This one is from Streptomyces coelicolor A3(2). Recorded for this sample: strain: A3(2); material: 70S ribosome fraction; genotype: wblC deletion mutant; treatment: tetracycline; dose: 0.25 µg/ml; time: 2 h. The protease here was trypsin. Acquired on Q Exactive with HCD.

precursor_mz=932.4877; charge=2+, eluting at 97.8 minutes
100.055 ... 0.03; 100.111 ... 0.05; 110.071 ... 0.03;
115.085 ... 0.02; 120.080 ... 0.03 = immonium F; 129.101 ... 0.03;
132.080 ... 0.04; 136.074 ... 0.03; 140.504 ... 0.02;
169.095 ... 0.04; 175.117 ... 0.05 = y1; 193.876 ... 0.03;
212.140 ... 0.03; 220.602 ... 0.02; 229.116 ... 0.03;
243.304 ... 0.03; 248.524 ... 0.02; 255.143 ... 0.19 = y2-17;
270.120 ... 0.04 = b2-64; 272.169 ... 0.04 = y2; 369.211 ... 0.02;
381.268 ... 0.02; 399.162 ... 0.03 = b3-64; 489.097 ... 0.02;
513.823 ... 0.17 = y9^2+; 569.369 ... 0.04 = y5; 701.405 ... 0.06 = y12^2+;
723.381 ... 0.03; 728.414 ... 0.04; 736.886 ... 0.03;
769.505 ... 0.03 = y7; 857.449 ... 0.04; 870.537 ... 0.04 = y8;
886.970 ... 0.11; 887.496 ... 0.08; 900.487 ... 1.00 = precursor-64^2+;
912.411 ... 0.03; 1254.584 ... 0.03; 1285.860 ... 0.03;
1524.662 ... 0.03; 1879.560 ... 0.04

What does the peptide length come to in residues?
Its length is 15 residues.

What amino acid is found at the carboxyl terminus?
Arginine (R).

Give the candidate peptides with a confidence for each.
M[Oxidation]WEFLDRTLSLALPR
P(correct): 0.99

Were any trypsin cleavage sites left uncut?
The sequence shows 1: after R7.

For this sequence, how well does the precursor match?
Against the calculated m/z of 932.4929, the error is -5.6 ppm.